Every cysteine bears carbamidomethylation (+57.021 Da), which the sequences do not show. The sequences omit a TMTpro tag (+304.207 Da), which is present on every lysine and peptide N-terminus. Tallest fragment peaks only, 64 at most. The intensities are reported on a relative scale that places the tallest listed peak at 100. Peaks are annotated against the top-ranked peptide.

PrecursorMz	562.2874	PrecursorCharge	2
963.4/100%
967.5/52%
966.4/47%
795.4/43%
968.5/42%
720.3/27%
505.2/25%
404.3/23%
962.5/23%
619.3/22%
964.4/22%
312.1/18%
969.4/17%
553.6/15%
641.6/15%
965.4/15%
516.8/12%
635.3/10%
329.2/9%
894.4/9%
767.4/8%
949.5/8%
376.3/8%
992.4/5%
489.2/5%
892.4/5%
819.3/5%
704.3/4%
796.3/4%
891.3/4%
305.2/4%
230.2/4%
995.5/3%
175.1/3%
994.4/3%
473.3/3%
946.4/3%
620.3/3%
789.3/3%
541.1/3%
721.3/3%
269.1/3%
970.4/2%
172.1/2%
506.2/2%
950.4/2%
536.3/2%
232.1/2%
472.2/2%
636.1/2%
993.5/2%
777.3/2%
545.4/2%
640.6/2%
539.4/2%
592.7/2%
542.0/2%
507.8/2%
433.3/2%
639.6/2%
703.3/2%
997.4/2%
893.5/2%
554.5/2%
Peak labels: y1 +R 175.1 | y2 +G 232.1 | y3 +P 329.2 | y4 +C 489.2 | y6 +CA 720.3 | b1 +V 404.3 | b3 +CA 635.3 | b4 +C 795.4 | b5 +P 892.4 | b6 +G 949.5 | y3-NH3 312.1 | y4-NH3 472.2 | b4-H2O 777.3 | a1 376.3 | a2 536.3 | a4 767.4 | parent-H2O^2 553.6 | b3 M+1 636.1 | y6 M+1 721.3 | b4 M+1 796.3 | b5 M+1 893.5 | b6 M+1 950.4
Best hit: VCACPGR (prob. 98%)
Modifications: only the fixed ones | Formula: C39[13C]7H79N13[15N]2O13S2 | Mass error: +0.3 ppm | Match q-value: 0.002 | Protein match: Cellular tumor antigen p53 (TP53, P04637) | Precursor neutral mass: 1122.560 Da | Stretches of unproven order: C2-A3

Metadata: Taxonomy: Homo sapiens. Conditions of this sample: strain: HEK293; material: streptavidin pulldown of cell lysate; extract: biotinylated proteins (BASU proximity labelling, streptavidin enrichment); mixed conditions: ZIKV sfRNA-BoxB or control RNA motif, Zika virus or mock infection. The sample was digested using trypsin. Acquisition details: instrument Q Exactive HF, fragmentation CID. Fragments were measured at unit resolution, so match them within 0.5 m/z.